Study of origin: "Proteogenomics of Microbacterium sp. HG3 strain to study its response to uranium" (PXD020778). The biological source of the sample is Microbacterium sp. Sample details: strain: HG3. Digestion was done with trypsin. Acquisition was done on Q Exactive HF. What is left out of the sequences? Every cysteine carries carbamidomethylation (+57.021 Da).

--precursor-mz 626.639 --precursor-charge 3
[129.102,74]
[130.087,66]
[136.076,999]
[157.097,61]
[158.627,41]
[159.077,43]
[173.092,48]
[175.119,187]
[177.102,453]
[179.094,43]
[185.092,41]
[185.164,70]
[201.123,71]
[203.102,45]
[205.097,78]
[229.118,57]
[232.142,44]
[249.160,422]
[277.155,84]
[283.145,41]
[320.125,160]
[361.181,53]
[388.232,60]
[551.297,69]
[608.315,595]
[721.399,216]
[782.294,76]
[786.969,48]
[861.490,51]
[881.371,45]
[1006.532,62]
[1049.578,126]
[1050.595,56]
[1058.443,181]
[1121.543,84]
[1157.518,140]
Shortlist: {"YLVDEHDGEVIGYGGVR": "99%"}
Intensity explained: 66%
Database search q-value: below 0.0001
Peak annotations:
[129.102,74] (GV-28 internal)
[130.087,66] (?)
[136.076,999] (Imm-Y)
[157.097,61] (GV internal)
[158.627,41] (?)
[159.077,43] (?)
[173.092,48] (?)
[175.119,187] (y1)
[177.102,453] (?)
[179.094,43] (?)
[185.092,41] (?)
[185.164,70] (?)
[201.123,71] (EV-28 internal)
[203.102,45] (?)
[205.097,78] (?)
[229.118,57] (EV internal)
[232.142,44] (?)
[249.160,422] (a2)
[277.155,84] (b2)
[283.145,41] (?)
[320.125,160] (?)
[361.181,53] (?)
[388.232,60] (y4)
[551.297,69] (y5)
[608.315,595] (y6)
[721.399,216] (y7)
[782.294,76] (?)
[786.969,48] (?)
[861.490,51] (?)
[881.371,45] (?)
[1006.532,62] (y10)
[1049.578,126] (?)
[1050.595,56] (?)
[1058.443,181] (b9)
[1121.543,84] (?)
[1157.518,140] (b10)